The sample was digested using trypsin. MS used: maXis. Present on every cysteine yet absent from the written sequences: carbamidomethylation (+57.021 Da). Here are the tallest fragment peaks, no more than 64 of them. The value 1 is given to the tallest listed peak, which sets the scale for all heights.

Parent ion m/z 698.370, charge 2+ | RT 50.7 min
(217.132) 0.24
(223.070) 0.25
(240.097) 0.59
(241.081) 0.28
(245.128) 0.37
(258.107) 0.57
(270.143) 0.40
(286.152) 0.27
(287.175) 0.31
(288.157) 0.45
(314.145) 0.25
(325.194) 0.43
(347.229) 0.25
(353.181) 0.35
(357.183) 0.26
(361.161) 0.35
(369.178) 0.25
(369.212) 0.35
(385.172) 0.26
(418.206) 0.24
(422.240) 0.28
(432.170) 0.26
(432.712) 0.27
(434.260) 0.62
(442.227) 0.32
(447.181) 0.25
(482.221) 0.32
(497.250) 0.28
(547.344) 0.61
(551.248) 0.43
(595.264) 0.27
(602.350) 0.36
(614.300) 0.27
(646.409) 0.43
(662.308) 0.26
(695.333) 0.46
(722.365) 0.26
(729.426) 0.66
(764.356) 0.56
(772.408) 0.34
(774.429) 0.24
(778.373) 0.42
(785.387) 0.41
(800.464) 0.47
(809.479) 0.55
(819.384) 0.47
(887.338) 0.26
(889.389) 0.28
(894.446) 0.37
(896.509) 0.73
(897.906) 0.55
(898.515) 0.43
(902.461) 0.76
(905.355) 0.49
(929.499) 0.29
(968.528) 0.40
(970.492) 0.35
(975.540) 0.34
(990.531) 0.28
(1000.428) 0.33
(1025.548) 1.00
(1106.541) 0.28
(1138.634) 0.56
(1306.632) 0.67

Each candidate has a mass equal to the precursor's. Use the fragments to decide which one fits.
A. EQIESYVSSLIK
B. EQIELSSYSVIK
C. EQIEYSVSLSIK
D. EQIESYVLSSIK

Candidate D.

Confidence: 0.99
Assignments: 347.229 (y3); 434.260 (y4); 547.344 (y5); 646.409 (y6); 809.479 (y7); 896.509 (y8); 1025.548 (y9); 1138.634 (y10); 258.107 (b2); 240.097 (b2-H2O); 241.081 (b2-NH3); 353.181 (b3-H2O); 482.221 (b4-H2O)
Probably mixed in: TSVVASPFDFDEAESLRPK/3 at m/z 699.01, with 288.157 (b3); 729.426 (y6); 800.464 (y7); 929.499 (y8); 1306.632 (y11)